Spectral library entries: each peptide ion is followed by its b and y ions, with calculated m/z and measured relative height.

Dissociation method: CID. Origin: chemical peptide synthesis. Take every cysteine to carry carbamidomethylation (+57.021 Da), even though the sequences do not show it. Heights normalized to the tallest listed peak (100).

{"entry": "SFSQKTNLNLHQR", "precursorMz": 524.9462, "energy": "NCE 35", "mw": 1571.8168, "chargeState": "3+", "moz": [175.119,220.622,235.108,277.164,303.178,322.140,334.185,390.727,440.236,450.198,453.738,498.273,510.759,553.320,562.320,567.301,626.349,635.831,667.363,669.865,679.341,699.860,743.400,780.448,793.384,894.490,906.468,995.538,1020.511], "y": [1.0,2.0,7.0,2.0,6.0,1.0,2.0,3.0,17.0,2.0,2.0,9.0,4.0,10.0,9.0,2.0,10.0,4.0,10.0,100.0,1.0,2.0,2.0,1.0,3.0,1.0,1.0,2.0,2.0], "assignment": ["y1","y3++","b2","y4++","y2","b3","y5++","y6++","y3","b4","b8++","y8++","b9++","y4","y9++","b10++","y10++","b11++","y5","y11++","b6","b12++","y12++","y6","b7","y7","b8","y8","b9"]}

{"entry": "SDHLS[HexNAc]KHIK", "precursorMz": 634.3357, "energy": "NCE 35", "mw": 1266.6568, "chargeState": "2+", "moz": [397.256,533.306,561.283,1065.605], "y": [1.0,100.0,2.0,30.0], "assignment": ["y3","y7++","b8++","y7"]}

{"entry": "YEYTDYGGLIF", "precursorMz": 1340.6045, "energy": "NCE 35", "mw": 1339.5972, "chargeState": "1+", "moz": [456.177,506.297,669.361,672.251,784.388,835.314,885.435,892.336,949.357,1048.499,1062.442,1175.526], "y": [2.0,2.0,4.0,5.0,2.0,7.0,2.0,4.0,6.0,3.0,64.0,100.0], "assignment": ["b3","y5","y6","b5","y7","b6","y8","b7","b8","y9","b9","b10"]}

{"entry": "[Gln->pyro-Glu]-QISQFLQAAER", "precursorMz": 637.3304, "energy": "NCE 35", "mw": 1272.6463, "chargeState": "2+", "moz": [304.162,312.155,375.199,440.214,446.236,481.756,525.272,574.294,587.282,687.378,700.366,828.425,834.447,899.462,970.499,1099.542], "y": [37.0,3.0,42.0,20.0,97.0,12.0,49.0,94.0,96.0,60.0,100.0,25.0,50.0,51.0,40.0,12.0], "assignment": ["y2","b3","y3","b4","y4","y8++","y9++","y5","b5","y6","b6","b7","y7","b8","b9","b10"]}

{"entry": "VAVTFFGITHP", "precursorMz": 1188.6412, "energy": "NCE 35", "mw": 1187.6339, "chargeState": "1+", "moz": [354.177,467.261,524.283,665.366,671.351,722.387,818.420,835.471,919.467,936.519,1018.536,1073.578,1089.573], "y": [2.0,2.0,6.0,5.0,2.0,4.0,5.0,12.0,4.0,10.0,3.0,100.0,2.0], "assignment": ["y3","y4","y5","b6","y6","b7","y7","b8","y8","b9","y9","b10","y10"]}

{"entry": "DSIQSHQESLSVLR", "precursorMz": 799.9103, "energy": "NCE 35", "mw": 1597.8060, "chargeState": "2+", "moz": [288.203,316.150,387.271,402.235,444.209,463.204,466.264,474.303,506.720,531.241,534.793,563.262,578.309,587.388,606.778,642.339,656.312,668.300,674.420,698.881,712.854,742.397,803.462,925.401,931.521,1012.433,1068.580,1125.517,1155.612,1212.549,1283.670,1311.618,1424.702], "y": [11.0,3.0,7.0,1.0,3.0,2.0,2.0,24.0,2.0,6.0,22.0,2.0,22.0,13.0,4.0,24.0,4.0,20.0,38.0,37.0,7.0,100.0,13.0,22.0,68.0,6.0,54.0,12.0,75.0,6.0,15.0,6.0,11.0], "assignment": ["y2","b3","y3","y7++","b4","b8++","y8++","y4","b9++","b5","y9++","b10++","y10++","y5","b11++","y11++","b12++","b6","y6","y12++","b13++","y13++","y7","b8","y8","b9","y9","b10","y10","b11","y11","b12","b13"]}

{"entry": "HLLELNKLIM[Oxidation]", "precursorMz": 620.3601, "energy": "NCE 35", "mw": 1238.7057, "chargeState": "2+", "moz": [251.150,279.137,364.234,392.221,424.753,481.295,493.277,520.316,537.837,551.831,606.361,634.359,720.404,747.443,848.499,876.486,961.583,989.570,1074.667,1102.654], "y": [64.0,13.0,9.0,4.0,4.0,18.0,17.0,7.0,47.0,3.0,13.0,11.0,9.0,17.0,13.0,30.0,15.0,100.0,25.0,12.0], "assignment": ["b2","y2","b3","y3","b7++","b8++","b4","y4","b9++","y9++","b5","y5","b6","y6","b7","y7","b8","y8","b9","y9"]}

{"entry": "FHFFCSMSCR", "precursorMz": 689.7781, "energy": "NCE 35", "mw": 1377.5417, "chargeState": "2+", "moz": [285.135,335.150,422.182,432.203,474.180,479.191,547.714,553.222,579.271,602.722,616.244,640.254,739.302,800.285,826.334,947.353,957.375,1044.407,1094.422,1204.437,1231.481], "y": [44.0,2.0,5.0,32.0,2.0,1.0,2.0,5.0,7.0,3.0,34.0,13.0,8.0,25.0,3.0,51.0,5.0,2.0,100.0,3.0,2.0], "assignment": ["b2","y2","y3","b3","y7++","b7++","y8++","y4","b4","b9++","y9++","y5","b5","y6","b6","y7","b7","b8","y8","b9","y9"]}

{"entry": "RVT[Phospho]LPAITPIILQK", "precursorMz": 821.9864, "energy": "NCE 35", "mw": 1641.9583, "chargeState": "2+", "moz": [256.177,275.171,388.255,406.766,437.191,463.308,466.752,498.826,501.340,515.278,547.353,550.275,571.820,614.424,628.362,647.328,684.904,694.402,711.476,718.365,743.936,748.934,812.524,831.449,925.608,932.497,996.645,1093.698,1142.633,1206.782,1255.717,1368.801,1496.860], "y": [4.0,3.0,14.0,1.0,9.0,2.0,2.0,1.0,10.0,6.0,1.0,16.0,7.0,6.0,6.0,3.0,6.0,4.0,29.0,16.0,8.0,5.0,49.0,12.0,4.0,12.0,3.0,100.0,13.0,42.0,12.0,10.0,8.0], "assignment": ["b2","y2","y3","y7++","b3","y8++","b8++","y9++","y4","b9++","y10++","b4","b10++","y5","b11++","b5","b12++","y12++","y6","b6","y13++","b13++","y7","b7","y8","b8","y9","y10","b10","y11","b11","b12","b13"]}

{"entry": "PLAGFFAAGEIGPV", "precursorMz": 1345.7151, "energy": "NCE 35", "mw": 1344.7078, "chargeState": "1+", "moz": [486.271,633.340,704.377,713.383,775.414,832.435,860.451,961.478,1064.541,1074.562,1131.583,1135.578,1228.636], "y": [2.0,8.0,11.0,3.0,24.0,7.0,3.0,60.0,2.0,100.0,44.0,3.0,6.0], "assignment": ["b5","b6","b7","y8","b8","b9","y9","b10","y11","b11","b12","y12","b13"]}

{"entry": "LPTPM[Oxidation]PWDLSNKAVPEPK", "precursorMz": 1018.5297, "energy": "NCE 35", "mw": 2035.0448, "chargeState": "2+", "moz": [470.261,485.272,541.814,556.280,569.329,599.327,640.366,653.333,692.367,698.850,734.369,740.893,768.461,783.903,814.411,832.429,839.412,862.937,882.504,896.951,913.461,945.477,954.439,961.988,969.536,1067.523,1082.620,1197.647,1268.598,1383.727,1396.693,1467.730,1480.779,1566.798,1724.868,1792.894,1825.915,1889.947], "y": [30.7,2.7,4.0,5.3,6.7,5.3,6.7,1.3,5.3,4.0,1.3,14.7,2.7,4.0,6.7,13.3,14.7,46.7,10.7,18.7,25.3,8.0,100.0,21.3,13.3,6.7,28.0,6.7,4.0,1.3,5.3,5.3,25.3,50.7,4.0,5.3,2.7,1.3], "assignment": ["y4","y9++","y10++","b5","y5","y11++","y6","b6","y12++","b12++","b13++","y13++","y7","b14++","y14++","b15++","b7","y15++","y8","b16++","y16++","b17++","b8","y17++","y9","b9","y10","y11","b11","y12","b12","b13","y13","b14","y15","b16","y16","b17"]}

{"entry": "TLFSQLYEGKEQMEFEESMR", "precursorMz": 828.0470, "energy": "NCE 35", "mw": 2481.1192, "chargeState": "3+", "moz": [261.621,306.159,326.142,362.207,393.191,399.676,449.239,522.234,529.718,577.298,584.306,593.747,648.827,651.277,658.268,690.382,712.856,722.316,750.827,778.377,798.345,815.348,842.898,853.445,896.879,916.432,927.388,953.422,980.953,982.488,1017.451,1039.510,1045.475,1058.428,1060.967,1088.991,1134.501,1154.511,1167.604,1186.487,1191.043,1296.647,1315.529,1424.706,1555.746], "y": [4.0,3.0,3.0,3.0,9.0,2.0,3.0,15.0,7.0,4.0,5.0,4.0,7.0,31.0,3.0,15.0,41.0,13.0,26.0,21.0,46.0,18.0,15.0,6.0,52.0,19.0,33.0,20.0,11.0,12.0,3.0,6.0,10.0,19.0,47.0,6.0,100.0,8.0,5.0,3.0,2.0,7.0,2.0,6.0,1.0], "assignment": ["y4++","y2","y5++","b3","y3","y6++","b4","y4","y8++","b5","b10++","y9++","b11++","y5","y10++","b6","b12++","y11++","y12++","b13++","y6","y13++","b14++","b7","y14++","b15++","y7","y15++","b16++","b8","y16++","b9","b17++","y8","y17++","b18++","y18++","b19++","b10","y9","y19++","b11","y10","b12","b13"]}

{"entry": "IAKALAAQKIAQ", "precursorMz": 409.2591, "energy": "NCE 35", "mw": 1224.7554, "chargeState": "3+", "moz": [147.076,157.115,185.128,218.114,230.150,249.176,284.694,294.179,313.223,320.213,329.698,331.198,365.216,384.261,421.758,448.290,457.277,459.293,497.345,504.832,521.324,540.350,556.843,568.382,587.351,639.419,658.388,729.425,767.477,895.572], "y": [12.0,9.0,14.0,5.0,1.0,3.0,17.0,14.0,5.0,27.0,33.0,13.0,15.0,19.0,1.0,6.0,6.0,29.0,12.0,18.0,65.0,57.0,100.0,26.0,43.0,12.0,11.0,3.0,4.0,2.0], "assignment": ["y1","b3++","b2","y2","y4++","b5++","b6++","y5++","b3","b7++","y6++","y3","y7++","b4","y8++","b9++","y9++","y4","b5","b10++","y10++","b11++","y11++","b6","y5","b7","y6","y7","b8","b9"]}

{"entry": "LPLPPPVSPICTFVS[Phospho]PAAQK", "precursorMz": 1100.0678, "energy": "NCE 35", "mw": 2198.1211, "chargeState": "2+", "moz": [346.208,421.281,514.298,518.334,681.297,699.828,714.455,743.344,780.365,792.878,801.487,841.405,889.931,898.540,927.434,938.457,994.999,1011.624,1028.481,1043.526,1171.654,1188.512,1272.702,1301.596,1398.649,1419.771,1485.681,1518.839,1584.749,1681.802,1778.855,1853.927,1875.907,1924.964], "y": [2.0,2.0,17.0,1.0,4.0,5.0,4.0,1.0,2.0,4.0,5.0,8.0,100.0,2.0,21.0,53.0,14.0,5.0,3.0,12.0,3.0,1.0,1.0,3.0,5.0,2.0,5.0,5.0,1.0,5.0,5.0,1.0,2.0,1.0], "assignment": ["y3","b4","y5","b5","y6","y12++","b7","y13++","y7","y14++","b8","y15++","y16++","b9","y8","y17++","y18++","b10","y9","y19++","b11","y10","b12","y11","y12","b13","y13","b14","y14","y15","y16","b17","y17","b18"]}